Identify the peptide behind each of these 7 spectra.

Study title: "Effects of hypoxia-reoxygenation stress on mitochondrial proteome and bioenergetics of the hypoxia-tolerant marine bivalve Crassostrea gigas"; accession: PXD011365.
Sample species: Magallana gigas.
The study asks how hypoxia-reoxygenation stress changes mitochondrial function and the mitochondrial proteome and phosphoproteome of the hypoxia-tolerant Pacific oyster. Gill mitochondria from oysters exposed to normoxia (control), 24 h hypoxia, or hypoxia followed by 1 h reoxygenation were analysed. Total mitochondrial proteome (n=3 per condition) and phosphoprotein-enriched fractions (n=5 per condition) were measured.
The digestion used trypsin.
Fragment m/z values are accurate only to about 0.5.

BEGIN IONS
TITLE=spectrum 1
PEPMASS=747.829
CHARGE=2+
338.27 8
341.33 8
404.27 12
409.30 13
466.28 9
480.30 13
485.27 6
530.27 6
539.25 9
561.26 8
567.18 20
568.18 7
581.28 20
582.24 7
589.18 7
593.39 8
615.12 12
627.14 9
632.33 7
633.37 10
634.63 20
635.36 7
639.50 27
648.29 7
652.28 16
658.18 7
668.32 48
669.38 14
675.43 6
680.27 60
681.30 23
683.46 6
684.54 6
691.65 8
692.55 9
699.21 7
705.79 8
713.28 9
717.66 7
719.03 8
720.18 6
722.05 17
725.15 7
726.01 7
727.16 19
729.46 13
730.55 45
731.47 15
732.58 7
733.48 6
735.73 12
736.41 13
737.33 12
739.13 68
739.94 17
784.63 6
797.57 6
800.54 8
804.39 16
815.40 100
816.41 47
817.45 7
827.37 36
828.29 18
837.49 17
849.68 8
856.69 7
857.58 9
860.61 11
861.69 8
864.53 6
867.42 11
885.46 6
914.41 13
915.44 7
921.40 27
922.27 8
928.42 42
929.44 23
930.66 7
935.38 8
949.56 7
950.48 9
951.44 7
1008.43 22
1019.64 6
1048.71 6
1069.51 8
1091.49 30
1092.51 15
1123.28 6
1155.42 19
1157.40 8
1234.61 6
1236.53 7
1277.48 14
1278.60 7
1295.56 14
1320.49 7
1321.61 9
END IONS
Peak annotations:
338.27  y2
404.27  b3
466.28  y3
539.25  a4
567.18  b4
568.18  b4 iso1
581.28  y4
582.24  y4 iso1
639.50  y9++
652.28  a5
668.32  y5
669.38  y5 iso1
680.27  b5
681.30  b5 iso1
739.13  prec-H2O++
815.40  y6
816.41  y6 iso1
827.37  b6
828.29  b6 iso1
914.41  b7
915.44  b7 iso1
928.42  y7
929.44  y7 iso1
1091.49  y8
1092.51  y8 iso1
1157.40  b9
1277.48  y9
1278.60  y9 iso1
1320.49  b10
Call: GC[+57.0215]WYIFSDQYR - 0.99
Modified residues: carbamidomethylation on C2
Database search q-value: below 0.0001

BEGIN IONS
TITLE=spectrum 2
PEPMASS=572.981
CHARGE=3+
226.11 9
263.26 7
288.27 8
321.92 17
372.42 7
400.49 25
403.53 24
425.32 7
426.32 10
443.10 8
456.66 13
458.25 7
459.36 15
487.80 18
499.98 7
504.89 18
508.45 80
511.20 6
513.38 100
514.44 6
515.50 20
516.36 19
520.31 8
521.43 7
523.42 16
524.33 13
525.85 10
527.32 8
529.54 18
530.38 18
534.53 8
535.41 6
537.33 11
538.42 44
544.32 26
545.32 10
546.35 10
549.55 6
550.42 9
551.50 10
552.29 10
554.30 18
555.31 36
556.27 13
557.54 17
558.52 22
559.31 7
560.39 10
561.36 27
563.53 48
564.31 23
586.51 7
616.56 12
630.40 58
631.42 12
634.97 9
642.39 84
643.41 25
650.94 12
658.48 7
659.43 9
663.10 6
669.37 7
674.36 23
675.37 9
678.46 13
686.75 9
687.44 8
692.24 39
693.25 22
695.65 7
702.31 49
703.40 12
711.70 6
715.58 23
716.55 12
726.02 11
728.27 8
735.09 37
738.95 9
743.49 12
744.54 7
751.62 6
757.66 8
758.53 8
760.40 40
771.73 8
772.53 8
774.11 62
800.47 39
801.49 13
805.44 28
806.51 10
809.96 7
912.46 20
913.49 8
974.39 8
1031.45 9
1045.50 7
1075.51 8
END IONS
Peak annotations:
321.92  y6++
400.49  b7++
403.53  y7++
456.66  b8++
458.25  b4
508.45  y9++
537.33  b5-H2O
538.42  b9++
555.31  b5
556.27  b5 iso1
630.40  y11++
642.39  y6
643.41  y6 iso1
702.31  b6
703.40  b6 iso1
805.44  y7
806.51  y7 iso1
912.46  b8
913.49  b8 iso1
1075.51  b9
Call: LSQEPFPLYPGEVLK - 0.99
Modified residues: none
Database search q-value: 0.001

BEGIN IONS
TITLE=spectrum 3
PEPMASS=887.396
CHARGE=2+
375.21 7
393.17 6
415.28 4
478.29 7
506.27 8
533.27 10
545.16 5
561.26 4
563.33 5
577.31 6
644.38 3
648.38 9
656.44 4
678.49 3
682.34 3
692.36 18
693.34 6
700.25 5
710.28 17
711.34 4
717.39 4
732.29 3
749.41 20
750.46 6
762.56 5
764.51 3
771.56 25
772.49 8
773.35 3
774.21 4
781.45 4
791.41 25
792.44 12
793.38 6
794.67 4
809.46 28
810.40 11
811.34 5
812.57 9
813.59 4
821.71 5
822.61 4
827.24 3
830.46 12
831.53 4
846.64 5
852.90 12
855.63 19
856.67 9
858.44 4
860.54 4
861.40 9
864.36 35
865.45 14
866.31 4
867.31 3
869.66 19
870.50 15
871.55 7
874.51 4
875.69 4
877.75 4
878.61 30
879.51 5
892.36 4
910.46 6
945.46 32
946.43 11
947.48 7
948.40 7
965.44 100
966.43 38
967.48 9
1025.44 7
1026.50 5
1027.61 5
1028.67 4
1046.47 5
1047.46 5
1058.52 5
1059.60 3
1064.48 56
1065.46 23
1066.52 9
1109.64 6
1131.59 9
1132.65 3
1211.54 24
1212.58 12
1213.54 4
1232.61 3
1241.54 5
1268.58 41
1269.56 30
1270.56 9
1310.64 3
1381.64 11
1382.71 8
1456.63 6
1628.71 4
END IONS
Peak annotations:
375.21  b3-H2O
393.17  b3
478.29  a4
506.27  b4
533.27  y5
545.16  b5-H2O
563.33  b5
648.38  y6
682.34  a6
692.36  b6-H2O
693.34  b6-H2O iso1
710.28  b6
711.34  b6 iso1
732.29  y7-NH3
749.41  y7
750.46  y7 iso1
771.56  y14++
781.45  a7
791.41  b7-H2O
792.44  b7-H2O iso1
809.46  b7
810.40  b7 iso1
864.36  y8
865.45  y8 iso1
878.61  prec-H2O++
892.36  b8-H2O
910.46  b8
965.44  y9
966.43  y9 iso1
1025.44  b9
1026.50  b9 iso1
1046.47  y10-H2O
1064.48  y10
1065.46  y10 iso1
1211.54  y11
1212.58  y11 iso1
1241.54  b11
1268.58  y12
1269.56  y12 iso1
1381.64  y13
1382.71  y13 iso1
1456.63  b13
Call: MTC[+57.0215]LGFVTDTDSQGNK - 0.99
Modified residues: carbamidomethylation on C3
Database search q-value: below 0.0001

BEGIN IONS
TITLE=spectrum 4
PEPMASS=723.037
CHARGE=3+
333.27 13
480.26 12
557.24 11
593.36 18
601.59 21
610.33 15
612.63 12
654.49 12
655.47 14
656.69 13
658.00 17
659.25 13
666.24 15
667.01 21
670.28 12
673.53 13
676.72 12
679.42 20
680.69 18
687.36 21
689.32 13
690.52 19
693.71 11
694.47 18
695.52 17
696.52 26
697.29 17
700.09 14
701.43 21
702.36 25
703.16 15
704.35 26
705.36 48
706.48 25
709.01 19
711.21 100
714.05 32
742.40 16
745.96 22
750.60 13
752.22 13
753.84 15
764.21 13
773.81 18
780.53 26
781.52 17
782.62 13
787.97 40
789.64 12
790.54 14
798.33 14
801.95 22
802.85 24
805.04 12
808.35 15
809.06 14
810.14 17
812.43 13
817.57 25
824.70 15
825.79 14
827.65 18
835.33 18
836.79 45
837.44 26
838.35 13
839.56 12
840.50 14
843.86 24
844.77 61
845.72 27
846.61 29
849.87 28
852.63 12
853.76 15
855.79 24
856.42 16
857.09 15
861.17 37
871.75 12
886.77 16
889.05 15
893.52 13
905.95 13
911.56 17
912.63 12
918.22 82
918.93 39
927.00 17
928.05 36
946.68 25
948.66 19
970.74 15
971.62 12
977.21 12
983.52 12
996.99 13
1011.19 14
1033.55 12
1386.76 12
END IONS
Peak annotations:
333.27  y3
480.26  y4
593.36  y5
610.33  b12++
667.01  b13++
670.28  b7-H2O
705.36  y6-NH3
706.48  y6-NH3 iso1
787.97  b15++
835.33  y7
844.77  b16++
918.22  b17++
946.68  b18++
948.66  y8
996.99  b19++
1033.55  b10
Call: EAIYGPGTDESVLIEIFGTR - 0.99
Modified residues: none
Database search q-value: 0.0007

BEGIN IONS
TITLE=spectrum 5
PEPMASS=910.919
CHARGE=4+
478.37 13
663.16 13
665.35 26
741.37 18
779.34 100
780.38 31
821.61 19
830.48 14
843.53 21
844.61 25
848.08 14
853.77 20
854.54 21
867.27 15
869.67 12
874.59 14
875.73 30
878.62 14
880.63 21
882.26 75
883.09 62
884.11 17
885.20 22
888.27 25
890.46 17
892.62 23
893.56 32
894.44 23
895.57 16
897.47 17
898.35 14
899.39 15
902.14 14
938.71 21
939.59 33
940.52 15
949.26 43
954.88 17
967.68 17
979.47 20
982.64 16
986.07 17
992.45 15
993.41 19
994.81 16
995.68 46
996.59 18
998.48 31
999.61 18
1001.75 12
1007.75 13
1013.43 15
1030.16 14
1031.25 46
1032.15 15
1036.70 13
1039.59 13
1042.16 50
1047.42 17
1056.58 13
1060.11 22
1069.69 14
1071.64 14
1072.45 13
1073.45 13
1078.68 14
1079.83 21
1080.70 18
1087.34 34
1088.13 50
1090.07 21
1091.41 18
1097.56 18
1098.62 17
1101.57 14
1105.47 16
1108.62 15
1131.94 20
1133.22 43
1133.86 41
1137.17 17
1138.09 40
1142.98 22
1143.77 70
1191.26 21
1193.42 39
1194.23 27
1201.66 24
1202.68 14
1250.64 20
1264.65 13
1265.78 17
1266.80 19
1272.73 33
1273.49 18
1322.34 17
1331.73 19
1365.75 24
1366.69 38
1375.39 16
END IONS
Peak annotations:
665.35  y5
741.37  b7
779.34  y6
780.38  y6 iso1
892.62  y7
979.47  y8
998.48  b10
999.61  b10 iso1
1097.56  b11
1108.62  y9
1133.86  y18++
1191.26  y19++
1193.42  b21++
1272.73  y20++
1322.34  y21++
1331.73  b23++
Call: NVNGQDISGIVYDNYDDVEKFFESINFNC[+57.0215]PK - 0.99
Modified residues: carbamidomethylation on C29
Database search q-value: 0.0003

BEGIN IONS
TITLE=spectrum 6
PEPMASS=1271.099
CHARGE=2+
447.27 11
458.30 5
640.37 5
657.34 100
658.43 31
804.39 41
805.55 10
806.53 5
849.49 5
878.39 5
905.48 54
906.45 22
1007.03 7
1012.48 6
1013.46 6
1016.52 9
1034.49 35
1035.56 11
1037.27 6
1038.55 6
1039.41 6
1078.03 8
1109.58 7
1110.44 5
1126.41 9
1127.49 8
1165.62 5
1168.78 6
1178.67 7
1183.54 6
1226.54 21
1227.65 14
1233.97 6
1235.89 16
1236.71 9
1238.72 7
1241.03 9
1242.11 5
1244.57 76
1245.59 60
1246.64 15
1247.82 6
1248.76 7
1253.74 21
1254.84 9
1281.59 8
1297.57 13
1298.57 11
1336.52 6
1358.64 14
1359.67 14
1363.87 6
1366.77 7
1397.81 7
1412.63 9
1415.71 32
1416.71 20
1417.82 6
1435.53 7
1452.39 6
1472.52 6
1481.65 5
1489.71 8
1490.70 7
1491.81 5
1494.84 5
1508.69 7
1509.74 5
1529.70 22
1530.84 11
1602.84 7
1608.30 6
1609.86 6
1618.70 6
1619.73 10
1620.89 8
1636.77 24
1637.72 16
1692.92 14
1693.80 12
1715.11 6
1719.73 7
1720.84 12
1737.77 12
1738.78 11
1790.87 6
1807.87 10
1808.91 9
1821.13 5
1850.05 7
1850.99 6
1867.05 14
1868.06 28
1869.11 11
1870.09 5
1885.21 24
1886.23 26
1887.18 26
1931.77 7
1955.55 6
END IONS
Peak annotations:
447.27  y4
458.30  b4
640.37  y6-NH3
657.34  y6
658.43  y6 iso1
804.39  y7
805.55  y7 iso1
849.49  b7
905.48  y8
906.45  y8 iso1
1012.48  b8
1016.52  y9-H2O
1034.49  y9
1035.56  y9 iso1
1078.03  y19++
1109.58  b9-NH3
1110.44  b9-NH3 iso1
1126.41  b9
1127.49  b9 iso1
1165.62  b10-H2O
1183.54  b10
1226.54  y11-H2O
1244.57  y11
1245.59  y11 iso1
1297.57  b11
1298.57  b11 iso1
1358.64  y12
1359.67  y12 iso1
1397.81  y13-H2O
1415.71  y13
1416.71  y13 iso1
1489.71  b13-H2O
1529.70  y14
1530.84  y14 iso1
1618.70  b14-H2O
1619.73  b14-NH3
1620.89  b14-NH3 iso1
1636.77  b14
1637.72  b14 iso1
1692.92  y15
1693.80  y15 iso1
1719.73  b15-H2O
1737.77  b15
1738.78  b15 iso1
1790.87  y16-NH3
1807.87  y16
1808.91  y16 iso1
Call: C[+57.0215]ILAEFDYNGNPLETFPIDQGK - 0.99
Modified residues: carbamidomethylation on C1
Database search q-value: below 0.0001

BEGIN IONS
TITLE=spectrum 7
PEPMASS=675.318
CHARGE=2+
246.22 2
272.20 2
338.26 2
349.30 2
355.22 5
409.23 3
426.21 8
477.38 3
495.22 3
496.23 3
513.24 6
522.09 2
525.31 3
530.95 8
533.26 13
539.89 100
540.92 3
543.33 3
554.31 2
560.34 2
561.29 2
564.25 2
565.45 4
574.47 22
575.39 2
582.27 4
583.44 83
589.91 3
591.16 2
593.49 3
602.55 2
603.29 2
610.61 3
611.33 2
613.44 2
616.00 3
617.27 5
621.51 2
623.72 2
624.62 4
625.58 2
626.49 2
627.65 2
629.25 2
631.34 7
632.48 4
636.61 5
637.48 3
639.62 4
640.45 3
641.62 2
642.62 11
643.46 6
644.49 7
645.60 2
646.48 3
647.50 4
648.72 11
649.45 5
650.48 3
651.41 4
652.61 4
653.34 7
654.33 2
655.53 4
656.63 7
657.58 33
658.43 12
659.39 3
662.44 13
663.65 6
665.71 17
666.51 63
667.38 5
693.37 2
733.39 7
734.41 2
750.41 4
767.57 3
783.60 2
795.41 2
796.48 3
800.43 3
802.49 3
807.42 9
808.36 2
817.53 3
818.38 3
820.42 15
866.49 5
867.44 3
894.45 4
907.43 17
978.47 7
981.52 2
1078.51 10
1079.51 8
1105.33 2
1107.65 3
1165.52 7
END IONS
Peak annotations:
272.20  b3
349.30  y3
477.38  y4
525.31  b6-H2O
530.95  y11-H2O++
539.89  y11++
543.33  b6
574.47  y12-H2O++
582.27  b7-H2O
583.44  y12++
657.58  b8
658.43  b8 iso1
666.51  prec-H2O++
693.37  y6
733.39  y7-NH3
734.41  y7-NH3 iso1
750.41  y7
807.42  y8
808.36  y8 iso1
894.45  y9
981.52  y10
1078.51  y11
1079.51  y11 iso1
1165.52  y12
Call: ALSPSSGGSEQSSR - 0.99
Modified residues: none
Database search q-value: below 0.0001